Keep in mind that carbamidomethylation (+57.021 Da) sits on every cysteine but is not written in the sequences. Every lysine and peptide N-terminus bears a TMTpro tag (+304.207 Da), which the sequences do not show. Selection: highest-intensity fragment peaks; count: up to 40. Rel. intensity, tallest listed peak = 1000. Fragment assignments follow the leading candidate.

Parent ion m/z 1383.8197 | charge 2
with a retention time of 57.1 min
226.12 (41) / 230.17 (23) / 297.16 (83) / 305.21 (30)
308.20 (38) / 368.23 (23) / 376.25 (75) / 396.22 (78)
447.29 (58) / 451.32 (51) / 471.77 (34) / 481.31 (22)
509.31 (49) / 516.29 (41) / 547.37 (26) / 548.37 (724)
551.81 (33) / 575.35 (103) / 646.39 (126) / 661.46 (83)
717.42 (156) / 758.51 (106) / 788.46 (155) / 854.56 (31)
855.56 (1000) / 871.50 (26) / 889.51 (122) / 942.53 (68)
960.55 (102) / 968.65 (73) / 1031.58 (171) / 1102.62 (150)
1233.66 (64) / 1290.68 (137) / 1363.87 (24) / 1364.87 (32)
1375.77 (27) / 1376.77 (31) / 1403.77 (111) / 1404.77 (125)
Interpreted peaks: 451.32 y1 +K | 548.37 y2 +P | 661.46 y3 +L | 758.51 y4 +P | 855.56 y5 +P | 968.65 y6 +L | 1363.87 y10 | 376.25 b1 +A | 447.29 b2 +A | 575.35 b3 +Q | 646.39 b4 +A | 717.42 b5 +A | 788.46 b6 +A | 889.51 b7 +T | 960.55 b8 +A | 1031.58 b9 +A | 1102.62 b10 +A | 1233.66 b11 +M | 1290.68 b12 +G | 1403.77 b13 +I | 871.50 b7-H2O | 942.53 b8-H2O | 1375.77 a13 | 226.12 int(PQ) | 297.16 int(PQA) | 308.20 int(LPP) | 396.22 int(GIPQ) | 509.31 int(PQAVL) | 305.21 whole tag | 1364.87 y10+i | 1376.77 a13+i | 1404.77 b13+i
Best candidate: AAQAAATAAAMGIPQAVLPPLPK - confident, 99%
Elemental formula: C113[13C]14H214N28[15N]4O33S | Calculated mass: 2765.6123 Da | Mass error: +4.5 ppm | Share of listed intensity explained: 95% | Bonds covered: 19 of 22 | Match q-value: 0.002 | Peptide ends: one end was not made by the enzyme | Order taken from the database: P14-V17

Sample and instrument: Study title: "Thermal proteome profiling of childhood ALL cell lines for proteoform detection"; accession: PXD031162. Sample source (organism): Homo sapiens. Conditions of this sample: material: cells; health: childhood B cell precursor acute lymphoblastic leukemia; extract: soluble protein after heat treatment; fraction: 56. Peptides were generated by digestion with trypsin. Setup: Q Exactive HF, HCD.